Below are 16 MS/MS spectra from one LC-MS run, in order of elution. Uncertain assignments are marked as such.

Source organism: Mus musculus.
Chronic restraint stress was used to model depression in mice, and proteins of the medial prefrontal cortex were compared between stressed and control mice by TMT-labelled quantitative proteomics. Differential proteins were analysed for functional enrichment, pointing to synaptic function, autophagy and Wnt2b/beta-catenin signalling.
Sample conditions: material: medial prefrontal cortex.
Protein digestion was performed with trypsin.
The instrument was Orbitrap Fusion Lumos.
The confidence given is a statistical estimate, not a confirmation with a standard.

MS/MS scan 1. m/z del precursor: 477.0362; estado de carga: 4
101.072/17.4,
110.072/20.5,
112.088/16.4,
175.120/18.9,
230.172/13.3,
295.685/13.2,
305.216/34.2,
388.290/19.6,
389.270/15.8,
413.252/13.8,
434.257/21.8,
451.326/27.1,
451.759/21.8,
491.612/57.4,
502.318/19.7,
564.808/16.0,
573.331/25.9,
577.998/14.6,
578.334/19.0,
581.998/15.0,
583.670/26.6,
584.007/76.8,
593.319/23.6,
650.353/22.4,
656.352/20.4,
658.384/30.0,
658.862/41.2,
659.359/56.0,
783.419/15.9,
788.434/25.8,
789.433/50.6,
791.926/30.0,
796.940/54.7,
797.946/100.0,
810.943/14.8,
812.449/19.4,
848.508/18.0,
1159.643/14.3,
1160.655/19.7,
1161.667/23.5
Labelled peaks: 451.326 (y1), 389.270 (y4++), 502.318 (y6++), 658.384 (y9++), 434.257 (b1), 295.685 (b2++), 451.759 (b5++), 564.808 (b7++), 593.319 (b8++), 573.331 (b2-NH3), 101.072 (imm Q), 112.088 (imm R-NH3), 305.216 (intact tag)
Likeliest peptide: [+304.2071]-ERPSQPEGLRK[+304.2071] [99%]

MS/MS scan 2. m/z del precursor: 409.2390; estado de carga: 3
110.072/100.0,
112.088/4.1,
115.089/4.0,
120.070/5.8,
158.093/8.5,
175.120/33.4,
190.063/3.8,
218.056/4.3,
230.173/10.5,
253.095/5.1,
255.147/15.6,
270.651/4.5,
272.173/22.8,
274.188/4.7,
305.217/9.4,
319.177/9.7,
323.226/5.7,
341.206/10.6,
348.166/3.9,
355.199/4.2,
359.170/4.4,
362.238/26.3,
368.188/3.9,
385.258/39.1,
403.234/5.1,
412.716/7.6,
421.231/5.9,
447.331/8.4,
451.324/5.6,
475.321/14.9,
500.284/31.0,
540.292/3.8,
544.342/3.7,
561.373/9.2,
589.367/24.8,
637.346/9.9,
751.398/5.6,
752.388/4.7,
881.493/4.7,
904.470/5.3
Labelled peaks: 175.120 (y1), 272.173 (y2), 385.258 (y3), 500.284 (y4), 637.346 (y5), 319.177 (y5++), 751.398 (y6), 362.238 (b1), 475.321 (b2), 589.367 (b3), 421.231 (b5++), 158.093 (y1-NH3), 255.147 (y2-NH3), 355.199 (b4-NH3++), 412.716 (b5-NH3++), 447.331 (a2), 561.373 (a3), 403.234 (precursor-H2O+++), 253.095 (internal HD), 110.072 (imm H), 112.088 (imm R-NH3), 305.217 (intact tag)
Likeliest peptide: [+304.2071]-GLNHDLPR [99%]

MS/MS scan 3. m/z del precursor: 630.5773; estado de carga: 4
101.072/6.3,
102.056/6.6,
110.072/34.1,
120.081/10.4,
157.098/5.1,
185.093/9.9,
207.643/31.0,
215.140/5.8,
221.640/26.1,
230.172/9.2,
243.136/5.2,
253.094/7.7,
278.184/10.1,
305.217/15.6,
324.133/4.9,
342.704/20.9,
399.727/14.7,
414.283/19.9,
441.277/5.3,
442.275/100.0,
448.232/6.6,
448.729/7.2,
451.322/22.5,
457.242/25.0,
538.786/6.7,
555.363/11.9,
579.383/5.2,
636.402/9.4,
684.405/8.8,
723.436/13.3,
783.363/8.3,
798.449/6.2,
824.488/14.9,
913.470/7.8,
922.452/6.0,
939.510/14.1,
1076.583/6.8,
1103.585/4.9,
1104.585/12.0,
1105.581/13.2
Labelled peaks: 451.322 (y1), 579.383 (y2), 636.402 (y3), 723.436 (y4), 824.488 (y5), 939.510 (y6), 1076.583 (y7), 538.786 (y7++), 442.275 (b1), 221.640 (b1++), 555.363 (b2), 278.184 (b2++), 684.405 (b3), 342.704 (b3++), 798.449 (b4), 399.727 (b4++), 913.470 (b5), 457.242 (b5++), 448.232 (b5-H2O++), 448.729 (b5-NH3++), 414.283 (a1), 157.098 (internal PS-CO), 185.093 (internal PS), 215.140 (internal LE-CO), 243.136 (internal LE), 253.094 (internal HD), 324.133 (internal AHD), 101.072 (imm Q), 102.056 (imm E), 110.072 (imm H), 120.081 (imm F), 305.217 (intact tag)
Likeliest peptide: [+304.2071]-HLENDPSFQAHDTSGQK[+304.2071] [99%]

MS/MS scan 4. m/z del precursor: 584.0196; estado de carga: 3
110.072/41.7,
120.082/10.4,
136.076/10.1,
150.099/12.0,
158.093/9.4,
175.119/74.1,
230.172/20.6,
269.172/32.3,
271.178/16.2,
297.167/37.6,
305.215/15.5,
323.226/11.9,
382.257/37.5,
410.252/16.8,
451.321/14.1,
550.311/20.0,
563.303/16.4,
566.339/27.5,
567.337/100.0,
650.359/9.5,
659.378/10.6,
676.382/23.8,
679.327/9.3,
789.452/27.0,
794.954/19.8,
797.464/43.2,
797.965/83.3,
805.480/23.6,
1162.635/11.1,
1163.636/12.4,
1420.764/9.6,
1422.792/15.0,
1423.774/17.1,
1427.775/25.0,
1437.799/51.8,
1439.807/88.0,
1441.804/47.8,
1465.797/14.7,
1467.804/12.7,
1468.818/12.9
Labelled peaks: 451.321 (y1), 805.480 (y4), 563.303 (b2), 676.382 (b3), 789.452 (b4), 650.359 (b8++), 305.215 (intact tag)
Likeliest peptide: [+304.2071]-EELLRPQEK[+304.2071] [90%]

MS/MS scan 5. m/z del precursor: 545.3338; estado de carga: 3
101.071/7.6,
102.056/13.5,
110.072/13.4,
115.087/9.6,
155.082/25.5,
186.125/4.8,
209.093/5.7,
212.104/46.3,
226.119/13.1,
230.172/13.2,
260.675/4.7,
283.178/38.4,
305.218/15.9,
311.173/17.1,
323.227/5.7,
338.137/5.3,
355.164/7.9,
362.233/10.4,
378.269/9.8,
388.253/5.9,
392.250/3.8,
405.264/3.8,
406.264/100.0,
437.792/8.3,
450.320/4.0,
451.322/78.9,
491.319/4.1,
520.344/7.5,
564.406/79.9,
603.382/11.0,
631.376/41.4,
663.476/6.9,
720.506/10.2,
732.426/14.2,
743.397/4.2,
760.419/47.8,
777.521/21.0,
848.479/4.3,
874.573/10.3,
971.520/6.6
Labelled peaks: 451.322 (y1), 564.406 (y2), 663.476 (y3), 720.506 (y4), 777.521 (y5), 874.573 (y6), 437.792 (y6++), 406.264 (b1), 631.376 (b3), 760.419 (b4), 971.520 (b7), 743.397 (b4-NH3), 378.269 (a1), 603.382 (a3), 732.426 (a4), 155.082 (internal PG), 212.104 (internal PGG), 226.119 (internal PQ), 311.173 (internal PGGV), 355.164 (internal PQE), 101.071 (imm Q), 102.056 (imm E), 305.218 (intact tag)
Likeliest peptide: [+304.2071]-TPQEPGGVLK[+304.2071] [99%]

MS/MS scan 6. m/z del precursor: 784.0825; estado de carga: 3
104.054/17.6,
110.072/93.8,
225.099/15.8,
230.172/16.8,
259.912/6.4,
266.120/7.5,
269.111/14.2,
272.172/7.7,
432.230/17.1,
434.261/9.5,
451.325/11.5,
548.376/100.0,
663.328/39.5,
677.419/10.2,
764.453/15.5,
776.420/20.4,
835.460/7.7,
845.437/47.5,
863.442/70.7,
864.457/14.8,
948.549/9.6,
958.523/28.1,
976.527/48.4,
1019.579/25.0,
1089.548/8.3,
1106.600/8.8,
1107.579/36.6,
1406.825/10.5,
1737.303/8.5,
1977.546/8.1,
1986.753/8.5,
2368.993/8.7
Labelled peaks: 451.325 (y1), 548.376 (y2), 677.419 (y3), 764.453 (y4), 1019.579 (y7), 1106.600 (y8), 434.261 (b1), 663.328 (b3), 776.420 (b4), 863.442 (b5), 976.527 (b6), 1107.579 (b7), 835.460 (y13-H2O++), 845.437 (b5-H2O), 958.523 (b6-H2O), 1089.548 (b7-H2O), 225.099 (internal HS), 269.111 (internal MH), 104.054 (imm M), 110.072 (imm H)
Likeliest peptide: [+304.2071]-ENDLSIMHSPSASEPK[+304.2071] [99%]

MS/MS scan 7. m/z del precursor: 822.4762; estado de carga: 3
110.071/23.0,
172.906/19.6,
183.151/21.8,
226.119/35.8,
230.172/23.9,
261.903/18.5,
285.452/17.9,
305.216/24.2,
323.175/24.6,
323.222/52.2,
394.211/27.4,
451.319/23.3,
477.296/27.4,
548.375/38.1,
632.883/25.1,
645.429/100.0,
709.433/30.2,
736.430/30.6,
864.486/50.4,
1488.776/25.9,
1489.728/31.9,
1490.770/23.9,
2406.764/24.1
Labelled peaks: 451.319 (y1), 548.375 (y2), 645.429 (y3), 323.222 (y3++), 477.296 (b2), 736.430 (b5), 864.486 (b6), 226.119 (internal QP), 323.175 (internal QPP), 394.211 (internal PPQA), 305.216 (intact tag)
Likeliest peptide: [+304.2071]-TATGTQPLQPPQAPQPPK[+304.2071] [90%]

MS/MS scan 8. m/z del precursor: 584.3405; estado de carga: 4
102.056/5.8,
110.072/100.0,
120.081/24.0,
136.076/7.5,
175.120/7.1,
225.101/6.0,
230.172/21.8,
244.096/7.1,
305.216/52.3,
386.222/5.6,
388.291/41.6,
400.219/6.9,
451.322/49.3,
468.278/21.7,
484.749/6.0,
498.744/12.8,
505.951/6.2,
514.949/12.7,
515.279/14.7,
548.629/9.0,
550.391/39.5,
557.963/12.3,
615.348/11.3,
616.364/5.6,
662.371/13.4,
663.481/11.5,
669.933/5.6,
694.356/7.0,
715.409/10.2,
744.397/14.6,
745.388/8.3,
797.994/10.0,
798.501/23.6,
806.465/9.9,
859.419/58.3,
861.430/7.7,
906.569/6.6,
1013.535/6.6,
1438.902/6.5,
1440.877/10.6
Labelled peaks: 451.322 (y1), 550.391 (y2), 663.481 (y3), 906.569 (y5), 669.933 (y6++), 468.278 (b1), 615.348 (b2), 744.397 (b3), 859.419 (b4), 498.744 (b5++), 514.949 (b7+++), 557.963 (b8+++), 244.096 (internal NE), 102.056 (imm E), 110.072 (imm H), 120.081 (imm F), 136.076 (imm Y), 305.216 (intact tag), 515.279 (b7+++ isotope)
Likeliest peptide: [+304.2071]-YFEDHK[+304.2071]NEIVK[+304.2071] [99%]

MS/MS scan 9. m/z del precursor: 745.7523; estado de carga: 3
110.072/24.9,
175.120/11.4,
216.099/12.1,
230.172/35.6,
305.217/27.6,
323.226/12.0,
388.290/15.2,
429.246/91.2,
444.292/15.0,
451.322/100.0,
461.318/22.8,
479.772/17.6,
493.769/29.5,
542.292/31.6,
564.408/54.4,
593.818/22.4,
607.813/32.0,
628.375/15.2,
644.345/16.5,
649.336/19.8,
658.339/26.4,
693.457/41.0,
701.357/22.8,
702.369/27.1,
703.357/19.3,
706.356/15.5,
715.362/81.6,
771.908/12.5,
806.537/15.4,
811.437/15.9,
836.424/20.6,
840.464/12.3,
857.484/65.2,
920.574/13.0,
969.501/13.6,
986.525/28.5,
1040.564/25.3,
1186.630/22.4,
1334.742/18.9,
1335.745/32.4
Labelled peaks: 451.322 (y1), 564.408 (y2), 693.457 (y3), 806.537 (y4), 920.574 (y5), 461.318 (b1), 857.484 (b5), 429.246 (b5++), 986.525 (b6), 493.769 (b6++), 542.292 (b7++), 607.813 (b8++), 658.339 (b9++), 715.362 (b10++), 771.908 (b11++), 836.424 (b12++), 628.375 (b3-NH3), 840.464 (b5-NH3), 969.501 (b6-NH3), 649.336 (b9-H2O++), 706.356 (b10-H2O++), 216.099 (internal TN), 305.217 (intact tag)
Likeliest peptide: [+304.2071]-RPSPDEPMTNLELK[+304.2071] [99%]

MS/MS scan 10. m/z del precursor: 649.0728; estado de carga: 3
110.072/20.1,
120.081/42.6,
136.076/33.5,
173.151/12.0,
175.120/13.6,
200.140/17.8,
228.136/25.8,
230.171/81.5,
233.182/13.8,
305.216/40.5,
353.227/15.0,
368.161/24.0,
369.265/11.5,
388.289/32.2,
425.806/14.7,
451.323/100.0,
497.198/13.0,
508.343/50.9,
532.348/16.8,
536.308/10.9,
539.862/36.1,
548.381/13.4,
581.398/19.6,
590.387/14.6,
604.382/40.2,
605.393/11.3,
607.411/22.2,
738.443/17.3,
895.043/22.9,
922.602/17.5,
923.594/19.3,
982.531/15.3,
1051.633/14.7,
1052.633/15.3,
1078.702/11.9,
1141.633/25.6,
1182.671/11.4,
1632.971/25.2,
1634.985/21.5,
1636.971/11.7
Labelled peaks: 451.323 (y1), 508.343 (y2), 607.411 (y3), 738.443 (y4), 982.531 (y6), 369.265 (b1++), 425.806 (b2++), 1078.702 (b4), 539.862 (b4++), 604.382 (b5++), 590.387 (y3-NH3), 305.216 (intact tag)
Likeliest peptide: [+304.2071]-K[+304.2071]LIDEMVGK[+304.2071] [99%]

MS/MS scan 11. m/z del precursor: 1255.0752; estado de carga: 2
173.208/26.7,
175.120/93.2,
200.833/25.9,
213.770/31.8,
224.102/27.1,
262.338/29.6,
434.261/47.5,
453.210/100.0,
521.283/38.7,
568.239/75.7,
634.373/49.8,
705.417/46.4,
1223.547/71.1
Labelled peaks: 175.120 (y1), 453.210 (y3), 568.239 (y4), 1223.547 (y10), 434.261 (b1), 521.283 (b2), 634.373 (b3), 705.417 (b4)
Likeliest peptide: [+304.2071]-ESLAYSESDWGPSLDDYDR [90%]

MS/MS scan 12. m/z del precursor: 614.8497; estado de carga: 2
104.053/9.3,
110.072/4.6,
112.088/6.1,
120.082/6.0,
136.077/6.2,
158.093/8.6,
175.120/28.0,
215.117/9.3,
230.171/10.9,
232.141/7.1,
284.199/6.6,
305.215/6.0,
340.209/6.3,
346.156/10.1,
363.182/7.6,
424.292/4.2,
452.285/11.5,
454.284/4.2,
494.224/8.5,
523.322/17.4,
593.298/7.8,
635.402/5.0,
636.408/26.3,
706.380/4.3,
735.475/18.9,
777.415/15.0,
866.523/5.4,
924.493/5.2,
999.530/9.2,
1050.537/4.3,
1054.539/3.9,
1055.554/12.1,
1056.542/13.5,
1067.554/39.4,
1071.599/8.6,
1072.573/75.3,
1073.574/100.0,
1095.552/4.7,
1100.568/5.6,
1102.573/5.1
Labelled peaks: 175.120 (y1), 232.141 (y2), 363.182 (y3), 494.224 (y4), 593.298 (y5), 706.380 (y6), 777.415 (y7), 452.285 (b1), 523.322 (b2), 636.408 (b3), 735.475 (b4), 866.523 (b5), 158.093 (y1-NH3), 215.117 (y2-NH3), 346.156 (y3-NH3), 424.292 (a1), 284.199 (internal AIV), 104.053 (imm M), 112.088 (imm R-NH3), 120.082 (imm F), 305.215 (intact tag)
Likeliest peptide: [+304.2071]-FAIVMMGR [99%]

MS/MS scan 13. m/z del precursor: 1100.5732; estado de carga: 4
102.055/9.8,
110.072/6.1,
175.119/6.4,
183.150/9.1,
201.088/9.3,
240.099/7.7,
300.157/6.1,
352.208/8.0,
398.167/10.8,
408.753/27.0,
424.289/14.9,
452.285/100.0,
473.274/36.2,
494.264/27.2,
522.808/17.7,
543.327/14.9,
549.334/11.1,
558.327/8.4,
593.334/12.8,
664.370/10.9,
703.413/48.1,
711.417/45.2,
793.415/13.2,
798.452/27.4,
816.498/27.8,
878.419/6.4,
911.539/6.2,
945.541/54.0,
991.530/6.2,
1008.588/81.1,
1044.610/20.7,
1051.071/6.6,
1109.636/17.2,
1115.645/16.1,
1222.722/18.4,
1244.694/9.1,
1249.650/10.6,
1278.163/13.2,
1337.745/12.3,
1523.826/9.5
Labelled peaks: 175.119 (y1), 543.327 (y5), 711.417 (y7), 798.452 (y8), 911.539 (y9), 1008.588 (y10), 1109.636 (y11), 1222.722 (y12), 1337.745 (y13), 1523.826 (y14), 452.285 (b1), 549.334 (b2), 703.413 (b4), 816.498 (b5), 945.541 (b6), 1044.610 (b7), 1115.645 (b8), 1244.694 (b9), 424.289 (a1), 201.088 (internal AE), 300.157 (internal GLE), 398.167 (internal PGNE), 494.264 (internal PPGLE), 593.334 (internal PPGLEV), 102.055 (imm E), 110.072 (imm H)
Likeliest peptide: [+304.2071]-FPPGLEVAEQSSGELGPGNEPAAHSLWDLTPLSPAPLASR [90%]

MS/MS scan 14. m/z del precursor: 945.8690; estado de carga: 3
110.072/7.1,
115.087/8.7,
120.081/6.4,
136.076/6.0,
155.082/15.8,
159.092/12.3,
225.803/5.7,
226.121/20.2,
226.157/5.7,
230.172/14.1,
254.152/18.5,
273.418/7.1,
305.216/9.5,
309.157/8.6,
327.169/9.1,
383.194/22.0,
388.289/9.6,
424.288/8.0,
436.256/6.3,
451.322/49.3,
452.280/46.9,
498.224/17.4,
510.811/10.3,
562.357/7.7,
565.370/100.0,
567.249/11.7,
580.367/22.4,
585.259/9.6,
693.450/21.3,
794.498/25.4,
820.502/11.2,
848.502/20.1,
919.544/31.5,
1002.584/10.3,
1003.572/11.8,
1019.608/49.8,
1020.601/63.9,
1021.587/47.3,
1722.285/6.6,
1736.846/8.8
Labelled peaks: 451.322 (y1), 580.367 (y2), 693.450 (y3), 794.498 (y4), 1019.608 (y6), 452.280 (b1), 565.370 (b2), 848.502 (b4), 919.544 (b5), 1020.601 (b6), 562.357 (y2-H2O), 1002.584 (b6-H2O), 424.288 (a1), 155.082 (internal PG), 226.121 (internal PQ), 254.152 (internal PGV), 309.157 (internal PQT-H2O), 327.169 (internal PQT), 383.194 (internal PGVE), 498.224 (internal PGVED), 120.081 (imm F), 159.092 (imm W), 305.216 (intact tag)
Likeliest peptide: [+304.2071]-FLPWATPGVEDSVLPQTLEK[+304.2071] [99%]

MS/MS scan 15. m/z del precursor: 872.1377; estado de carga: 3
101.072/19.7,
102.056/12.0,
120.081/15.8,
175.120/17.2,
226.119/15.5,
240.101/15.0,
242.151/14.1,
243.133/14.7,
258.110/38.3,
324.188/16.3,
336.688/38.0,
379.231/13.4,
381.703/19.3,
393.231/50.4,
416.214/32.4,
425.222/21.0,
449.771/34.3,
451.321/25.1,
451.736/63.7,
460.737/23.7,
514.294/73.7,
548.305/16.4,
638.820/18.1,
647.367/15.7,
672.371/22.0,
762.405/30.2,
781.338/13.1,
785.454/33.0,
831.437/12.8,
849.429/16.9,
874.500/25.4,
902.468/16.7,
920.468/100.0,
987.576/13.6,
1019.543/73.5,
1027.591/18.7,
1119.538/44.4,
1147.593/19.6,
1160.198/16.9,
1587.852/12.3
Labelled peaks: 175.120 (y1), 781.338 (y6), 1119.538 (y9), 1587.852 (y13), 672.371 (b3), 336.688 (b3++), 785.454 (b4), 393.231 (b4++), 449.771 (b5++), 1027.591 (b6), 514.294 (b6++), 416.214 (y3-H2O), 101.072 (imm Q), 102.056 (imm E)
Likeliest peptide: [+304.2071]-HTEILEILEIPQLMDTC[+57.0215]VR [90%]

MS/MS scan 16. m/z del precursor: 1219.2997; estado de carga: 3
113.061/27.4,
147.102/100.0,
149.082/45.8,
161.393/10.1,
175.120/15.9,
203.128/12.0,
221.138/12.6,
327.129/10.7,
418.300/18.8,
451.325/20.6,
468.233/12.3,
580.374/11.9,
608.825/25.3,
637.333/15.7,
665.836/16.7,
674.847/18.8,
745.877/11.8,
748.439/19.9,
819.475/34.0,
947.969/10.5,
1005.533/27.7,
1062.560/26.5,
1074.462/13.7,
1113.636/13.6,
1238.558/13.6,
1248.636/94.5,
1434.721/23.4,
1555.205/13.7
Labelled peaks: 175.120 (y1), 1248.636 (y14), 1434.721 (y15), 418.300 (b1), 748.439 (b4), 819.475 (b5), 1005.533 (b7), 1062.560 (b8)
Likeliest peptide: [+304.2071]-LGSWAGEGTAGGAALSALSFLWPTGGAAATGGLGYR [60%]